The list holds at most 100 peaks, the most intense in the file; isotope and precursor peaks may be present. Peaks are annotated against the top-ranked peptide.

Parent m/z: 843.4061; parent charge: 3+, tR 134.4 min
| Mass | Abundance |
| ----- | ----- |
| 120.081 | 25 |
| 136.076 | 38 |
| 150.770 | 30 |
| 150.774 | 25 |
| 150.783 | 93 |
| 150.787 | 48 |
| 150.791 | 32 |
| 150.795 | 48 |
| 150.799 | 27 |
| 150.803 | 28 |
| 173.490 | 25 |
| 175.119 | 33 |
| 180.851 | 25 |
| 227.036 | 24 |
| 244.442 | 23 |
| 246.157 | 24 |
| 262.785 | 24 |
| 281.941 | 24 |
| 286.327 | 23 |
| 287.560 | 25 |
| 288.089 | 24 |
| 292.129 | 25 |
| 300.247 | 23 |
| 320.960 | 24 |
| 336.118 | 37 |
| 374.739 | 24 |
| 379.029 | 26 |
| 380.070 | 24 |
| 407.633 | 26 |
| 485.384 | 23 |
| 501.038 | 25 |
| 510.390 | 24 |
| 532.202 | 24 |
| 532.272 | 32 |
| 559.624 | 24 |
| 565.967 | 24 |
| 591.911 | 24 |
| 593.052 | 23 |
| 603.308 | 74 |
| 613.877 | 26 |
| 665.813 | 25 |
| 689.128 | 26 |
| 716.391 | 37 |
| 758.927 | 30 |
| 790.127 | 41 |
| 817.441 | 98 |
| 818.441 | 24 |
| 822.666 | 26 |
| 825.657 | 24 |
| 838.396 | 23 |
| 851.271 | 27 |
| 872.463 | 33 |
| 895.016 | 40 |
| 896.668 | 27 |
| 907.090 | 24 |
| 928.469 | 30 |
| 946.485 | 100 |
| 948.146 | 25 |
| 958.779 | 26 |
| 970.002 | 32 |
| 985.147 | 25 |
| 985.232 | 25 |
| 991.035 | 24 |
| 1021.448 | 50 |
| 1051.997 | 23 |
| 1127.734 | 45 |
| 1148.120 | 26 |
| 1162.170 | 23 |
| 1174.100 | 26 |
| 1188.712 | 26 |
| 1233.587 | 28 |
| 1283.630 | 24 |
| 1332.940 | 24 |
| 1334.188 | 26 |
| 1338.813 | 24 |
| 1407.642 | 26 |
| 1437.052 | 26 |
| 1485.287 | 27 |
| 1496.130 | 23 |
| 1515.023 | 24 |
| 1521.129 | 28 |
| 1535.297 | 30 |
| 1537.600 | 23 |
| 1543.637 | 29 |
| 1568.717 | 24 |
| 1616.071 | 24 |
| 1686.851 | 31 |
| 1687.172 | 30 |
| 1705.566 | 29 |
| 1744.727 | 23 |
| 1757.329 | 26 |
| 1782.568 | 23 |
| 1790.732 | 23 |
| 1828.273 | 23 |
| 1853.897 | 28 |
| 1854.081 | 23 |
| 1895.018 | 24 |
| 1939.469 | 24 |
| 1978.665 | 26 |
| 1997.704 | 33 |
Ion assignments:
| m/z | ion |
|---|---|
| 946.49 | y8 |
| 817.44 | y7 |
| 603.31 | y5 |
| 1021.45 | b9 |
| 136.08 | imm. Y |
| 716.39 | y6 |
| 175.12 | y1 |
| 532.27 | y4 |
| 928.47 | y8-18 |
| 818.44 | y7 isotope |
Proposed peptides: {"ESYQEALAELGYDLETLADLER": "90%"}
Modifications: none
Chemical formula: C110H170N26O42
Error: -0.0 ppm
Bonds covered: 7 of 21
Precursor neutral mass: 2527.196 Da
Order not shown by the fragments: E1-E9, L10-L14, D19-E21

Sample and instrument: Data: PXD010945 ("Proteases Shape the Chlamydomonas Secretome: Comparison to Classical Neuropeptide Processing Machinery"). This sample is of Chlamydomonas reinhardtii origin. Cleavage enzyme: trypsin. Acquisition was done on Orbitrap Fusion.